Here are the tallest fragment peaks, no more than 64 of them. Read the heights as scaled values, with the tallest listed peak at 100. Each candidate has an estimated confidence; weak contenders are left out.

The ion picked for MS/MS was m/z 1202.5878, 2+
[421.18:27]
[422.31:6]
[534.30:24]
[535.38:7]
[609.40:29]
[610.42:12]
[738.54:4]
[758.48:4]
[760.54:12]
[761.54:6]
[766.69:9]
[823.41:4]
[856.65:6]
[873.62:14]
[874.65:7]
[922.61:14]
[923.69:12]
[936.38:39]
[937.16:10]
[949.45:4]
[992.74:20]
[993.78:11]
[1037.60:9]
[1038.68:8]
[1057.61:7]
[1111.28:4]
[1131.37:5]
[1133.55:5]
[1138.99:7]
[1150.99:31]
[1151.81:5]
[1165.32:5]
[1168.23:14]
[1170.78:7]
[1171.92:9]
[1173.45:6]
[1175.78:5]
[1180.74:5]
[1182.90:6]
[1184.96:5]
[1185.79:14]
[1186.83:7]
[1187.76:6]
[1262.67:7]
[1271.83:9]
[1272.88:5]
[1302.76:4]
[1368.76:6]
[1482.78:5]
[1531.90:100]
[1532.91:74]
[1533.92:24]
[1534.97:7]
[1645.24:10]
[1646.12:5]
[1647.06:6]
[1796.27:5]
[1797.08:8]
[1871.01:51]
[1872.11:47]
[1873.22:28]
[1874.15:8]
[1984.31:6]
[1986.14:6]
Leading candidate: [Carbamidomethyl]-AYELPELPYAYDALEPHIDK 70%; alternatively AYE[Carbamidomethyl]LPELPYAYDALEPHIDK 15%
Positional isomers that this scan does not fully resolve.
Protein: Superoxide dismutase [Mn] (sodA, P54375)
Species: Bacillus subtilis
Precursor neutral mass: 2403.161 Da
Assigned peaks under the best match:
- y13, 1531.90
- y13 isotope, 1532.91
- y16, 1871.01
- y16 isotope, 1872.11
- y16++, 936.38
- y5, 609.40
- b3, 421.18
- b4, 534.30
- y17++, 992.74
- b7, 873.62
- y8, 922.61
- y5 isotope, 610.42
- b6, 760.54
- y14, 1645.24
- y11, 1271.83
- y13++, 766.69
- y9, 1037.60
- y19++, 1138.99
- b7 isotope, 874.65
- b4 isotope, 535.38
- y17, 1984.31
- b6 isotope, 761.54
- b3 isotope, 422.31
- y11 isotope, 1272.88
- b12, 1482.78
- y14 isotope, 1646.12
- b9, 1133.55
- y6, 738.54

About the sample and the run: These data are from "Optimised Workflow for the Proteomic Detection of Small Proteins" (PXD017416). This one is from Bacillus subtilis subsp. subtilis str. 168. Recorded for this sample: strain: 168 trp+; material: cells (intracellular proteins); extract: Lys-C digest; method: LTQ Orbitrap Elite, CID. Precursors were fragmented using CID. Fragments were measured at unit resolution, so match them within 0.5 m/z.